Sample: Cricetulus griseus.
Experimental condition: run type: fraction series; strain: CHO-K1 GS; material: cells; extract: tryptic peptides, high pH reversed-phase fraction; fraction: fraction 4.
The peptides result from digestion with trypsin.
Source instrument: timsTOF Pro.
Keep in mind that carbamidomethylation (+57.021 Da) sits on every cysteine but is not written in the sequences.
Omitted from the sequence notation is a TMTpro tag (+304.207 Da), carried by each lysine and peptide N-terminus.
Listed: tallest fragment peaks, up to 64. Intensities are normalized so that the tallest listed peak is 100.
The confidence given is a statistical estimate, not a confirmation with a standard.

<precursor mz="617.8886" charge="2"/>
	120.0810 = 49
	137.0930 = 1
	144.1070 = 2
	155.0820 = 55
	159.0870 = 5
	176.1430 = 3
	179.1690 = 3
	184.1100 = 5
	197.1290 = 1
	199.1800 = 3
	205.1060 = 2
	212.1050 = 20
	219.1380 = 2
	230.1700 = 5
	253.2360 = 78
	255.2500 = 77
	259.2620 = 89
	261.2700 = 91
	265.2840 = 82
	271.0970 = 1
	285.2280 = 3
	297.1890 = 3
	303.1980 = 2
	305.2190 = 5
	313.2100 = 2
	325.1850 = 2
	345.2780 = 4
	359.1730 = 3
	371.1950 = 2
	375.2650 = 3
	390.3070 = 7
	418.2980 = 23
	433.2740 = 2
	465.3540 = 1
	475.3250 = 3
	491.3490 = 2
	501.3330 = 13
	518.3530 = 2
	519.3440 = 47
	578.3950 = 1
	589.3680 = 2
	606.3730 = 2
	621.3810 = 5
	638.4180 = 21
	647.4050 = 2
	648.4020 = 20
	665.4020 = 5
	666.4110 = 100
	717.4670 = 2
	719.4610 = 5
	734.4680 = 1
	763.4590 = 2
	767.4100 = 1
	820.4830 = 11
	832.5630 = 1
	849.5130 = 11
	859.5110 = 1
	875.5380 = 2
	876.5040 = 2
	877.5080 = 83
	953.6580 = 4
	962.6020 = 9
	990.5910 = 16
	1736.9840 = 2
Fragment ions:
mz,ion
418.2980,b1 +L
519.3440,b2 +T
666.4110,b3 +F
763.4590,b4 +P
820.4830,b5 +G
877.5080,b6 +G
990.5910,b7 +L
501.3330,b2-18
648.4020,b3-18
390.3070,a1
491.3490,a2
638.4180,a3
849.5130,a6
962.6020,a7
325.1850,PGGL internal
359.1730,FPGG internal
120.0810,imm(F)
Proposed peptide: LTFPGGLLI [99%]
Calculated mass: 1233.7658 Da | Share of listed intensity explained: 41% | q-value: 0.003 | Measured neutral mass: 1233.763 Da